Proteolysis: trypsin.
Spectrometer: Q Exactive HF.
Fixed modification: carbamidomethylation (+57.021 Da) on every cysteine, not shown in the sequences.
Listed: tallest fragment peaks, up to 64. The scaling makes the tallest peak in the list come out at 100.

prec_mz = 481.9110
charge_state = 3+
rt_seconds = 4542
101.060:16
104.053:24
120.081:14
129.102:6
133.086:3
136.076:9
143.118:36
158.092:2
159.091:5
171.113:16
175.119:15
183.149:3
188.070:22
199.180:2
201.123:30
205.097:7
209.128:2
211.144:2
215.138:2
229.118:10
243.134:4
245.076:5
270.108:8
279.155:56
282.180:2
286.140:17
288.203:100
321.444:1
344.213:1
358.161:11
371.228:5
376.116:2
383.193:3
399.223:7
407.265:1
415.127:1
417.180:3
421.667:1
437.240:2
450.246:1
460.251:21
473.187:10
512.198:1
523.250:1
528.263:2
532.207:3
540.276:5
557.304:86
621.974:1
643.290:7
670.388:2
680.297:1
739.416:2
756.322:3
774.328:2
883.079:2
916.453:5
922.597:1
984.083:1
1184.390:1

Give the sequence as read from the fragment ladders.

The precursor at m/z 481.9110, charge 3+, has a neutral mass of 1442.711 Da.

y series, read from the C-terminus, starting from water plus a proton (19.018):
y1 175.119: +156.101 = R
y2 288.203: +113.084 = L/I
y4 460.251: +172.048 = a gap that may be D + G (this step gives no order)
y5 557.304: +97.053 = P
y6 670.388: +113.084 = L/I
y8 916.453: +246.065 = a gap that may be D + M (this step gives no order)
From the final y ion to the whole peptide (MH+): 527.27 = an open gap

Stepping through the b ions from the N-terminus, beginning from a proton (1.007):
b2 171.113: +170.106 = a gap that may be A + V, or G + L/I (this step gives no order)
b3 286.140: +115.027 = D
b4 399.223: +113.083 = L/I
b5 528.263: +129.040 = E
b6 643.290: +115.027 = D
b7 774.328: +131.038 = M

Together the steps give {170.106}DLEDMLP{172.048}LR, with each open stretch written as its mass. I and L are not distinguished.

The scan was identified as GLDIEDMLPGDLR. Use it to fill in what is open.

- GL: calculated 170.106, observed 170.106
- GD: calculated 172.048, observed 172.048
Its calculated mass is 1442.708 Da, and the precursor gives 1442.711.

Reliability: 0.99
Labelled peaks:
- M immonium, 104.05
- a2, 143.12
- y1-NH3, 158.09
- b2, 171.11
- y1, 175.12
- internal-LP-CO, 183.15
- internal-LD-CO, 201.12
- internal-LP, 211.14
- internal-IE-CO, 215.14
- internal-LD, 229.12
- internal-IE, 243.13
- internal-ED, 245.08
- internal-PGD, 270.11
- y5 2+, 279.16
- b3, 286.14
- y2, 288.20
- internal-DIE, 358.16
- a4, 371.23
- internal-EDM, 376.12
- internal-LPGD, 383.19
- b4, 399.22
- y4, 460.25
- internal-DIED, 473.19
- y9 2+, 523.25
- b5, 528.26
- y5-NH3, 540.28
- y5, 557.30
- b6, 643.29
- y6, 670.39
- b7-H2O, 756.32
- b7, 774.33
- y8, 916.45